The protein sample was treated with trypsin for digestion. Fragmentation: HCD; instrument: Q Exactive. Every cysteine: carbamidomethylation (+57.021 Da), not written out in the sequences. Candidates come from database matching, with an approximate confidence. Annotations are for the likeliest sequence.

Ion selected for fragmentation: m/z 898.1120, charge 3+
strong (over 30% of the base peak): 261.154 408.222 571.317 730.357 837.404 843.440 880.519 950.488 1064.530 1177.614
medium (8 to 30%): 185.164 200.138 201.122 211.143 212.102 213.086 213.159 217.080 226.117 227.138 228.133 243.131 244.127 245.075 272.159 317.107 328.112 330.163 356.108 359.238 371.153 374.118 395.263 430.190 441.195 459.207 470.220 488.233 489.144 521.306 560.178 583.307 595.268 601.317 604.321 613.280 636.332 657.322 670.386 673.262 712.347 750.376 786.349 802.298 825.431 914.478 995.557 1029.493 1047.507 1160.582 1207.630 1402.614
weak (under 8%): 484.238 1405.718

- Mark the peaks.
  - 261.154: y2+ +NK
- 408.222: y3+ +F
- 521.306: y4+ +I
- 636.332: y5+ +D
- 750.376: y6+ +N
- 837.404: y7+ +S
- 950.488: y8+ +L
- 1064.530: y9+ +N
- 1177.614: y10+ +I
- 1405.718: y12+ +DI
- 272.159: b3+ +TAV
- 488.233: b5+ +SE
- 601.317: b6+ +L
- 730.357: b7+ +E
- 843.440: b8+ +I
- 914.478: b9+ +A
- 1402.614: b13+
- 244.127: y2-NH3+
- 1047.507: y9-NH3+
- 1160.582: y10-NH3+
- 470.220: b5-H2O+
- 583.307: b6-H2O+
- 712.347: b7-H2O+
- 825.431: b8-H2O+
- 200.138: int IN-CO
- 201.122: int LS
- 217.080: int SE
- 228.133: int IN
- 243.131: int EL
- 245.075: int DE
- 317.107: int SND
- 330.163: int SEL
- 356.108: int DEE-H2O
- 374.118: int DEE
- 430.190: int LSND
- 459.207: int SELE
- 489.144: int DEED

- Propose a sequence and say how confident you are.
  TAVSELEIADEEDIINLSNDIFNK (99%)
Apparently also in the isolation window: VLLSICSLLCDPNPDDPLVPDIAR, 3+, precursor 898.13. Ions: b2+ 213.159, y3+ 359.238, y5+ 571.317, y6+ 670.386, y8+ 880.519, y11+ 1207.630